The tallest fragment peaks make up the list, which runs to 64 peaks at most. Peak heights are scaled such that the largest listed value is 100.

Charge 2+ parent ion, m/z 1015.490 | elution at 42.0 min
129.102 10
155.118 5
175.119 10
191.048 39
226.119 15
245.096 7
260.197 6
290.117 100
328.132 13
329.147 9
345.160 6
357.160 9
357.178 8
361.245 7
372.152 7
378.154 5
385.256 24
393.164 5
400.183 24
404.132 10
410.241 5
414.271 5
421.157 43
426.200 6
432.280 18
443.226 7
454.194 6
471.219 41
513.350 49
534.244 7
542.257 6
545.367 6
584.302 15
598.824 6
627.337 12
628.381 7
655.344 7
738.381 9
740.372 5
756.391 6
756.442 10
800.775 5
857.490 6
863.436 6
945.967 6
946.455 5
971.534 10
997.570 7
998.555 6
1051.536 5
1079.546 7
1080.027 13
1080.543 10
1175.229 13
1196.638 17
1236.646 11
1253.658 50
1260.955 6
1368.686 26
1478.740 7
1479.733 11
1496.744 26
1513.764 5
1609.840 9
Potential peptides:
1. [+43.0058]-M[+15.9949]VMIQDGPQNTGADKPLR (prob. 0.99)
Modified residues: carbamylation on the N-terminus and oxidation on M1 | Elemental formula: C83H140N26O29S2 | Matched intensity: 61% | Cleavages seen: 14 of 17 | From protein: Far upstream element-binding protein 1 (FUBP1, Q96AE4) | Location: 219-236 | Taxon: Homo sapiens | Observed mass: 2028.965 Da | Order taken from the database: P8-Q9, G12-A13, P16-L17
Annotation: 175.119 (y1), 191.048 (b1), 226.119 (b2-CH4SO), 290.117 (b2), 357.160 (b3-CH4SO), 357.178 (internal-IQD), 385.256 (y3), 393.164 (a3), 421.157 (b3), 513.350 (y4), 534.244 (b4), 598.824 (y11(2+)), 627.337 (y12(2+)), 628.381 (y5), 740.372 (y14-NH3(2+)), 756.442 (y7), 857.490 (y8), 971.534 (y9), 1196.638 (y11), 1236.646 (y12-NH3), 1253.658 (y12), 1368.686 (y13), 1478.740 (y14-H2O), 1479.733 (y14-NH3), 1496.744 (y14), 1609.840 (y15)

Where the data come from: The sample material stems from Homo sapiens. The digest was prepared with trypsin. The spectra were recorded with HCD fragmentation.